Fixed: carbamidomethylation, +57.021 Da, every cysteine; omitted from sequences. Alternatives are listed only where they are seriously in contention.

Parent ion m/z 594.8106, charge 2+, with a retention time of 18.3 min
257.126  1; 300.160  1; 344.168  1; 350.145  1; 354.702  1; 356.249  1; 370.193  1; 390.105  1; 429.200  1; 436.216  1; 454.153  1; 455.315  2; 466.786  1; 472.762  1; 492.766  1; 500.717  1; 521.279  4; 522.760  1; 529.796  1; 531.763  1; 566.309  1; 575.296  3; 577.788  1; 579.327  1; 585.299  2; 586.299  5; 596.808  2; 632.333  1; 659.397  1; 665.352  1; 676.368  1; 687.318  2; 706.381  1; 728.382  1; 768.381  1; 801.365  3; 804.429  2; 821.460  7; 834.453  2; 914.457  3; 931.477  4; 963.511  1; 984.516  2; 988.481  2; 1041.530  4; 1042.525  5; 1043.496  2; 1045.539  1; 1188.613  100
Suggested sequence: FGYYRNLQK
Certainty: very strong
Alternative assignments: -
Modified residues: none
Formula: C56H81N15O14
Monoisotopic mass: 1187.6087 Da
Precursor mass error: -1.8 ppm
Matched intensity: 74%
Backbone bonds with an ion: 7 of 8
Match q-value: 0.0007
Protein: Vitamin B12 receptor (CCNA_01826, A0A0H3C7I0)
Precursor neutral mass: 1187.607 Da
Assignments:
- b5²⁺, 344.168
- b3-H2O, 350.145
- y7²⁺, 492.766
- y8²⁺, 521.279
- p-NH3²⁺, 586.299
- b5, 687.318
- b6, 801.365
- y6-NH3, 804.429
- y6, 821.460
- b7, 914.457
- y7, 984.516
- y8, 1041.530
- b8, 1042.525
- p, 1188.613

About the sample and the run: Derived from Caulobacter vibrioides NA1000. Conditions of this sample: strain: NA1000; medium: PYE. Proteolytic enzyme: trypsin. Recorded on timsTOF Pro.